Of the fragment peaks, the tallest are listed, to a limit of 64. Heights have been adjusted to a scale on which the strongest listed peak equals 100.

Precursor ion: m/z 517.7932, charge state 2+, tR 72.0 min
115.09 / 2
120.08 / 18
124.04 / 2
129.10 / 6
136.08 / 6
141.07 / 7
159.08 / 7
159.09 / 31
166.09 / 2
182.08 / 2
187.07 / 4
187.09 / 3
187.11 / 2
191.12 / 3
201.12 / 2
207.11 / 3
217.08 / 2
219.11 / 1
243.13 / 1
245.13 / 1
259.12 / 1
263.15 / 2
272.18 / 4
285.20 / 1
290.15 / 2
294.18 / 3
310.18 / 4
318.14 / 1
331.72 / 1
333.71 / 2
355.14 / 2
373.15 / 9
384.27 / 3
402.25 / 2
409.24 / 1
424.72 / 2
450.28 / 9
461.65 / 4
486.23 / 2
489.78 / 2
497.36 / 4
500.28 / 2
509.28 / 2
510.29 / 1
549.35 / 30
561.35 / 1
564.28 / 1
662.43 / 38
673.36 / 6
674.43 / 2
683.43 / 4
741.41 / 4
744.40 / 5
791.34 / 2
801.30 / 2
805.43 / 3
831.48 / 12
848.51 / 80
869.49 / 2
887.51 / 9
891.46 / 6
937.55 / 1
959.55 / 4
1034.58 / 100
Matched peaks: 120.08 [immonium F], 159.08 [a2], 159.09 [immonium W], 166.09 [y1], 187.07 [b2], 285.20 [internal RK], 294.18 [y2], 331.72 [y5^2+], 355.14 [b3-H2O], 373.15 [b3], 384.27 [internal VRK], 450.28 [y3], 486.23 [b4], 497.36 [internal LVRK], 509.28 [prec-NH3^2+], 549.35 [y4], 662.43 [y5], 741.41 [b6], 831.48 [y6-NH3], 848.51 [y6], 869.49 [b7], 959.55 [y7-H2O], 1034.58 [prec]
Best hit: GEWLVRKF
Certainty: very strong
Chemical formula: C50H75N13O11
Matched intensity: 76%
Backbone bonds with an ion: 6 of 7
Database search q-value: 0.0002
From protein: Protein HTATIP2 (HTATIP2, Q9BUP3)
Location: 180-187
Neutral mass: 1033.572 Da
Another precursor seems to contribute: AAFAYTVKY (2+, m/z 517.27): 182.08 [y1], 290.15 [b3], 310.18 [y2], 409.24 [y3], 510.29 [y4], 673.36 [y5], 744.40 [y6], 891.46 [y7]

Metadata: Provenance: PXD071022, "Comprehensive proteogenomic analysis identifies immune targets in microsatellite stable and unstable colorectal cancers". The sample analysed here came from Homo sapiens. Sample details: material: primary tumor tissue (large intestine); clinical group: colorectal adenocarcinoma; extract: HLA class I peptides (W6/32 immunoprecipitation). No protease digestion was performed before the peptides were measured. Tandem mass spectra were obtained on Orbitrap Ascend.